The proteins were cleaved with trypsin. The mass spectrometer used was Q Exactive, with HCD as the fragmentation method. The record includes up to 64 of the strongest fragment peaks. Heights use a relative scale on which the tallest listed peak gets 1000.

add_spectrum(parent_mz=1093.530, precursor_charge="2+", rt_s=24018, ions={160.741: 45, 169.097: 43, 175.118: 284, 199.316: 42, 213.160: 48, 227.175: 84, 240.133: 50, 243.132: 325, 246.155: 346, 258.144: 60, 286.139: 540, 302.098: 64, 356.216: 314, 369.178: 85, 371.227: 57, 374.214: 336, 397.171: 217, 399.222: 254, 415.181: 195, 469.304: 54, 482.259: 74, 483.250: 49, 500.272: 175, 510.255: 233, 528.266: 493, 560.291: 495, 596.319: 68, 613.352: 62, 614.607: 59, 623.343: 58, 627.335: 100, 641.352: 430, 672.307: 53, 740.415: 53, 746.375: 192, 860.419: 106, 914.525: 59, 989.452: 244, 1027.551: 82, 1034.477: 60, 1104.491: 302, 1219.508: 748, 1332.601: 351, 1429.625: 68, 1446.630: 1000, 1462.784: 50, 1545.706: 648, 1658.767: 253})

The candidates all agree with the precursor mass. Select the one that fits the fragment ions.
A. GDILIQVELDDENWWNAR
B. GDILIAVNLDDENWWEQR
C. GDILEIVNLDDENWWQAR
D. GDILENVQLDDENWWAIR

C (GDILEIVNLDDENWWQAR).

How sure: 99%
Peak labels: 1446.630 is y11; 1219.508 is y9; 1545.706 is y12; 286.139 is b3; 560.291 is y4; 528.266 is b5; 641.352 is b6; 1332.601 is y10; 246.155 is y2; 374.214 is y3; 243.132 is internal LE; 356.216 is internal ILE; 1104.491 is y8; 175.118 is y1; 399.222 is b4; 1658.767 is y13; 989.452 is y7; 510.255 is b5-H2O; 746.375 is y5; 500.272 is a5; 860.419 is y6; 227.175 is internal IL; 1429.625 is y11-NH3; 613.352 is a6; 258.144 is a3; 623.343 is b6-H2O; 371.227 is a4; 469.304 is internal ILEI; 740.415 is b7; 213.160 is internal IV